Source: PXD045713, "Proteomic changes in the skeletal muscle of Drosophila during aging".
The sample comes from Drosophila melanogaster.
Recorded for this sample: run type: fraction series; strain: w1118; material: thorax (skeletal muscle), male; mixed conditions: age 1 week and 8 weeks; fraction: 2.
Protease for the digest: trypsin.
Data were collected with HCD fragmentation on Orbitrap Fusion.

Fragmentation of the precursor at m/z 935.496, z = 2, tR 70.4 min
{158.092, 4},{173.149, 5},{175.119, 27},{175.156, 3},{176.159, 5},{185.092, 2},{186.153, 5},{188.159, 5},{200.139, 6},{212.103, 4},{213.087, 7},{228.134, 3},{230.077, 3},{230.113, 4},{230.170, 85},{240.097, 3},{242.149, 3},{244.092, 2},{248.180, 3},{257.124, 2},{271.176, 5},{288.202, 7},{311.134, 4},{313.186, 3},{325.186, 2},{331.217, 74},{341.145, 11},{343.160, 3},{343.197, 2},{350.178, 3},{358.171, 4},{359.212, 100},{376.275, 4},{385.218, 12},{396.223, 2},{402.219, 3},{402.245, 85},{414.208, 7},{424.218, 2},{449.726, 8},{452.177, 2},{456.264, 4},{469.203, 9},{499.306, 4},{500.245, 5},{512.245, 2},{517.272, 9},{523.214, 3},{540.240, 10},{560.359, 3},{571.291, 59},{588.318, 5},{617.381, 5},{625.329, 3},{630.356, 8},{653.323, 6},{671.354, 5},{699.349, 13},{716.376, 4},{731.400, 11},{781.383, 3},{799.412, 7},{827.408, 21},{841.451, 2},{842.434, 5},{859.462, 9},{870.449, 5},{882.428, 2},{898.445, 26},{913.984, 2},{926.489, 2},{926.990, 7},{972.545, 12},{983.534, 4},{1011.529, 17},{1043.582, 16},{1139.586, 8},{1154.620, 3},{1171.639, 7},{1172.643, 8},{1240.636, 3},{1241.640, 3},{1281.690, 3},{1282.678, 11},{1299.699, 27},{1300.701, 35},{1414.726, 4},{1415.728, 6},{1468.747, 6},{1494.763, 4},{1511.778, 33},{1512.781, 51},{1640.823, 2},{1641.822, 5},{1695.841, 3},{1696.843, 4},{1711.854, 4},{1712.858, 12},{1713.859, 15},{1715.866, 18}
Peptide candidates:
* (tmt)-EPDQQALQTLDNIR (prob. 99%)
Chemical formula: C76[13C]4H133N22[15N]O28
Calculated mass: 1868.9795 Da
Share of listed intensity explained: 85%
Cleavages seen: 13 of 13
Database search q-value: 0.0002
Protein's organism: Drosophila melanogaster
Measured neutral mass: 1868.977 Da
Residues whose order the peaks leave open: none
Annotated peaks: [(359.212, "b1"), (402.245, "y3"), (230.170, "cleaved tag"), (331.217, "a1"), (571.291, "b3"), (1512.781, "y13 M+1"), (1300.701, "y11 M+1"), (1511.778, "y13"), (175.119, "y1"), (1299.699, "y11"), (898.445, "b6"), (827.408, "b5"), (1011.529, "b7"), (1043.582, "y9"), (699.349, "b4"), (385.218, "y3-NH3"), (972.545, "y8"), (731.400, "y6"), (1282.678, "y11-NH3"), (341.145, "internal PDQ"), (540.240, "internal PDQQA"), (469.203, "internal PDQQ"), (859.462, "y7"), (517.272, "y4"), (630.356, "y5"), (1139.586, "b8"), (1172.643, "y10 M+1"), (288.202, "y2"), (1171.639, "y10"), (213.087, "internal PD"), (799.412, "a5"), (926.990, "p-NH3^2+"), (653.323, "internal PDQQAL"), (200.139, "internal NI-CO"), (1468.747, "b11"), (1415.728, "y12 M+1"), (870.449, "a6"), (842.434, "y7-NH3"), (271.176, "y2-NH3"), (671.354, "a4"), (500.245, "y4-NH3"), (158.092, "y1-NH3"), (1494.763, "y13-NH3"), (230.113, "internal QT"), (456.264, "b2"), (1414.726, "y12"), (212.103, "internal QT-H2O"), (983.534, "a7"), (230.077, "internal DN"), (1154.620, "y10-NH3"), (343.160, "internal LDN"), (1281.690, "y11-H2O"), (228.134, "internal NI"), (1241.640, "b9 M+1"), (242.149, "internal LQ"), (313.186, "internal QAL"), (1240.636, "b9"), (841.451, "y7-H2O"), (325.186, "internal LQT-H2O"), (257.124, "internal QQ"), (926.489, "p-H2O^2+"), (244.092, "internal DQ"), (185.092, "internal PD-CO"), (343.197, "internal LQT")]